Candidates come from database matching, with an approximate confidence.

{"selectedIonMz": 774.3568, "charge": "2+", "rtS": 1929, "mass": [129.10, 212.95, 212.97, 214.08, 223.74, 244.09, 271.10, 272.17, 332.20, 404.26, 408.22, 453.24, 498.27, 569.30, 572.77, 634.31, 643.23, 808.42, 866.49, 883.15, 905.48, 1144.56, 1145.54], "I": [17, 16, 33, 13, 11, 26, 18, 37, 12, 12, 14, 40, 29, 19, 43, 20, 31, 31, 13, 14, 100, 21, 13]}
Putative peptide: [Formyl]-GAGGENEPPAAAPEPR
Estimated confidence: low
Lower-ranked matches: none found
Peak assignments:
b3	214.08
internal EN	244.09
b4	271.10
y2	272.17
internal PPAAA	408.22
y9++	453.24
y4	498.27
y5	569.30
b7	643.23
y8	808.42
y9	905.48

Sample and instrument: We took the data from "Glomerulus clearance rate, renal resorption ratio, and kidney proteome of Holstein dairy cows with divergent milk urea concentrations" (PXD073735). Species sampled: Bos taurus. Sample details: strain: German Holstein; material: kidney cortex and medulla; medium: total mixed ration, 15% crude protein. The proteins underwent trypsin digestion. Source instrument: Q Exactive HF.